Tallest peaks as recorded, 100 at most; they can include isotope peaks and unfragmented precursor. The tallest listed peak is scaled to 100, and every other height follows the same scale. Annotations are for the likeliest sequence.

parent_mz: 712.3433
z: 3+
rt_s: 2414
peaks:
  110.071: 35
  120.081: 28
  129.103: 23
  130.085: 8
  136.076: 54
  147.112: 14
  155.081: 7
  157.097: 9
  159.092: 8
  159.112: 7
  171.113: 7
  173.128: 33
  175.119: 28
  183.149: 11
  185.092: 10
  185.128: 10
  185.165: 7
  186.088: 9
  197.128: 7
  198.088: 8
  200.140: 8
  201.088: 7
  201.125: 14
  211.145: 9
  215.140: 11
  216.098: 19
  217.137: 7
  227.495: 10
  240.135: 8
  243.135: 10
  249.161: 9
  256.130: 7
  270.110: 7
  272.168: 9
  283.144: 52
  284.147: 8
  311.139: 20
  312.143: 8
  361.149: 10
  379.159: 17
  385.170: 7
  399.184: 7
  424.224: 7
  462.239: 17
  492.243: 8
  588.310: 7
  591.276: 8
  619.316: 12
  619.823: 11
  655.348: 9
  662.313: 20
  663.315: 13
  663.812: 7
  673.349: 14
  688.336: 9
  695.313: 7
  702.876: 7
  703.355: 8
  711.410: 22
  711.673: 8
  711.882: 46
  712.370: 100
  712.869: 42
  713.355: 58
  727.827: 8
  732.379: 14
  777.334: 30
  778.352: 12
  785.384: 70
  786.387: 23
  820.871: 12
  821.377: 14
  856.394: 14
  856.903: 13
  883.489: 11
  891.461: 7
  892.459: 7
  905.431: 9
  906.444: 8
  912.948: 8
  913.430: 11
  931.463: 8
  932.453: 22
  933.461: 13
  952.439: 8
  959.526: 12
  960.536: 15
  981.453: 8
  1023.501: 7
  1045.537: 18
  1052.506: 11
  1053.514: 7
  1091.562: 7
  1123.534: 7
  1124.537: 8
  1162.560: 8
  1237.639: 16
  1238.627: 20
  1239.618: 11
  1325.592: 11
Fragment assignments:
- y1 +R, 175.12
- y5, 591.28
- y6 +A, 662.31
- y7 +N[+0.9840], 777.33
- y8 +K, 905.43
- y9 +F, 1052.51
- y12 +SAD, 1325.59
- y13(2+) +E, 727.83
- y15(2+) +SV, 820.87
- y16(2+) +A, 856.39
- y17(2+) +L, 912.95
- y18(3+) +Y, 663.32
- b2 +FY, 311.14
- b3 +L, 424.22
- a2, 283.14
- internal ADFK, 462.24
- imm. F, 120.08
- imm. Y, 136.08
- a2 iso1, 284.15
- b2 iso1, 312.14
- y15(2+) iso1, 821.38
- y16(2+) iso1, 856.90
- y9 iso1, 1053.51
Hits:
1. FYLASVESADFKN[+0.9840]AAEESR (prob. 0.90)
Monoisotopic mass: 2133.9855 Da; Precursor mass error: +10.6 ppm; Backbone bonds with an ion: 12 of 18; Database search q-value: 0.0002; Observed mass: 2134.008 Da; Order taken from the database: S5-V6, S8-D10, A15-S18

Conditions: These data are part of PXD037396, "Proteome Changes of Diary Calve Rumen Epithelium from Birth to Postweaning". Species sampled: Bos taurus. Recorded for this sample: strain: Holstein; material: rumen epithelium. Digest: trypsin. Tandem mass spectra were obtained on Q Exactive HF by means of HCD fragmentation.